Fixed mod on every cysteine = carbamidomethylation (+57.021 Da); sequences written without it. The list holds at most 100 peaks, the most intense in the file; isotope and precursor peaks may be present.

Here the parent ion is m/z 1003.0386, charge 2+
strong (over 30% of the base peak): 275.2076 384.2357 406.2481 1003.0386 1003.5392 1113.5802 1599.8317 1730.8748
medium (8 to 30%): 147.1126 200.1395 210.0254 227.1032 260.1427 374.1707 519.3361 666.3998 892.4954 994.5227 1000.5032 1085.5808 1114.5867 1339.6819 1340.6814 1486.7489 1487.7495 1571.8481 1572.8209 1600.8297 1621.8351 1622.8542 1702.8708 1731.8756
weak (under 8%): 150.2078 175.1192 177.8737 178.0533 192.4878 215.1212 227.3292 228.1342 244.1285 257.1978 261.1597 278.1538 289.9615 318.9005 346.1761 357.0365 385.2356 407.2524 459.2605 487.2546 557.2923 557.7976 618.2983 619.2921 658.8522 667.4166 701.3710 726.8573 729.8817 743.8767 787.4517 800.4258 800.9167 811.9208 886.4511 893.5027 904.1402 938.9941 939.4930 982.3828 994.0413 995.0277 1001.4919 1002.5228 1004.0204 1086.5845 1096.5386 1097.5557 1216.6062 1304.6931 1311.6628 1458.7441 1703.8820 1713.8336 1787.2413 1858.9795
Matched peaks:
m/z 147.1126: y1
m/z 275.2076: y2
m/z 406.2481: y3
m/z 519.3361: y4
m/z 666.3998: y5
m/z 892.4954: y7
m/z 1304.6931: y11
m/z 1621.8351: y14
m/z 228.1342: b2
m/z 384.2357: b3
m/z 701.3710: b6
m/z 886.4511: b8
m/z 1000.5032: b9
m/z 1113.5802: b10
m/z 557.2923: b10++
m/z 1339.6819: b12
m/z 1486.7489: b13
m/z 743.8767: b13++
m/z 1599.8317: b14
m/z 800.4258: b14++
m/z 1730.8748: b15
m/z 1858.9795: b16
m/z 257.1978: y2-H2O
m/z 1096.5386: b10-NH3
m/z 1713.8336: b15-NH3
m/z 200.1395: a2
m/z 1085.5808: a10
m/z 1458.7441: a13
m/z 1702.8708: a15
m/z 994.0413: prec-H2O++
m/z 994.5227: prec-NH3++
m/z 1003.0386: prec++
m/z 227.1032: internal-PE
m/z 260.1427: internal-MK
m/z 261.1597: internal-FI
m/z 374.1707: internal-PEF
m/z 487.2546: internal-LPEF
m/z 618.2983: internal-PEFIM
m/z 385.2356: b3 13C
m/z 407.2524: y3 13C
m/z 557.7976: b10++ 13C
m/z 893.5027: y7 13C
m/z 995.0277: prec-NH3++ 13C
m/z 1003.5392: prec++ 13C
m/z 1086.5845: a10 13C
m/z 1114.5867: b10 13C
m/z 1340.6814: b12 13C
m/z 1487.7495: b13 13C
m/z 1600.8297: b14 13C
m/z 1703.8820: a15 13C
m/z 1731.8756: b15 13C
Proposed peptide: NLRPGYGQNLPEFIMKK
ID confidence: firm
Mods: none; Calculated monoisotopic mass: 2004.0615 Da; Matched intensity: 83%; Backbone bonds with an ion: 11 of 16; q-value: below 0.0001; Protein's organism: Leishmania tarentolae; Order taken from the database: N1-L2, P4-Y6, G7-Q8, P11-E12

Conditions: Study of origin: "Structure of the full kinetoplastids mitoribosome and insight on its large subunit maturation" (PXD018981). The study covers Leishmania tarentolae and Trypanosoma cruzi cruzi. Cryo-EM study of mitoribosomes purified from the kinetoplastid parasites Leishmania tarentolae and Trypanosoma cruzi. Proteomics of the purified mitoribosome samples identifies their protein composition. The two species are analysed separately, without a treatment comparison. For digestion, trypsin was used. Spectra were acquired by HCD fragmentation; the instrument was Q Exactive.